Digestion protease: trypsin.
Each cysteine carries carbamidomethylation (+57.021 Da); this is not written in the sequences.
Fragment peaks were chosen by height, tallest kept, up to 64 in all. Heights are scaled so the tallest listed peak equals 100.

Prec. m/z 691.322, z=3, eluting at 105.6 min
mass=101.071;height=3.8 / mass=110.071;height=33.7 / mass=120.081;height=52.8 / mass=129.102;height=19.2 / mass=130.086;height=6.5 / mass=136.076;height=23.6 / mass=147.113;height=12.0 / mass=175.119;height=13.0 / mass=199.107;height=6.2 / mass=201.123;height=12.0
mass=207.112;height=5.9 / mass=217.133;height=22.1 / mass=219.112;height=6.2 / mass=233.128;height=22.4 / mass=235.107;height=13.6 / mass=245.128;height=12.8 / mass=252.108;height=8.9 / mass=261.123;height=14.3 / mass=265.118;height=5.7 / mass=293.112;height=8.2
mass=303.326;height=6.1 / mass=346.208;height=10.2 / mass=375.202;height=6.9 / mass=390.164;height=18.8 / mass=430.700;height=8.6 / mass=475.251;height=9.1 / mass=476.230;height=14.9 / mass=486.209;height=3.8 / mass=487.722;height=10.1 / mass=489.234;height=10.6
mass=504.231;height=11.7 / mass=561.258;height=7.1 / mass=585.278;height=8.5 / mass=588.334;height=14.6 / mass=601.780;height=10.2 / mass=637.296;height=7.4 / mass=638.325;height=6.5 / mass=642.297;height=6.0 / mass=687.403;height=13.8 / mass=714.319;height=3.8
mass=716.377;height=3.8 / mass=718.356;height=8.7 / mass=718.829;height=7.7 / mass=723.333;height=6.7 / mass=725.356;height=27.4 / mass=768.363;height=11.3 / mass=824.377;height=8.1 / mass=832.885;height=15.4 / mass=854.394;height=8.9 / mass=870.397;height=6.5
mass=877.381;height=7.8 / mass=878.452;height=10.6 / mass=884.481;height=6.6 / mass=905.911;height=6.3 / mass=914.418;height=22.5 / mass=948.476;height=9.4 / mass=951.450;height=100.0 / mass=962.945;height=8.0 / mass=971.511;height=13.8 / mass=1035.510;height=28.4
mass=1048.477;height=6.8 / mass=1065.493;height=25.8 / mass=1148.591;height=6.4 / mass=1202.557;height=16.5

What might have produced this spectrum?
1. FPYEVYAHNPESNTTFR (confident)

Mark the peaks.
{"imm H": 110.071, "imm F": 120.081, "imm Y": 136.076, "y1": 175.119, "a2": 217.133, "internal PY-CO": 233.128, "b2": 245.128, "internal HN": 252.108, "internal PY": 261.123, "internal YE-CO": 265.118, "internal YE": 293.112, "internal PYE": 390.164, "y8++": 476.230, "internal YAHN": 486.209, "internal PYEV": 489.234, "b8++": 504.231, "b9++": 561.258, "y10++": 601.780, "y11++": 637.296, "y5": 638.325, "y16+++": 642.297, "y12++": 718.829, "internal PYEVYA": 723.333, "y6": 725.356, "y13++": 768.363, "y14-NH3++": 824.377, "y14++": 832.885, "y7": 854.394, "b7": 870.397, "y15-NH3++": 905.911, "y15++": 914.418, "y8": 951.450, "y16++": 962.945, "y9-NH3": 1048.477, "y9": 1065.493, "y10": 1202.557}
Likely co-fragmented peptide: FSISNM[Oxidation]VIEAGAK (2+, m/z 691.85): y1 147.113, b2 235.107, y4 346.208, y5 475.251, y6 588.334, y7 687.403, y9 948.476, y10 1035.510, y11 1148.591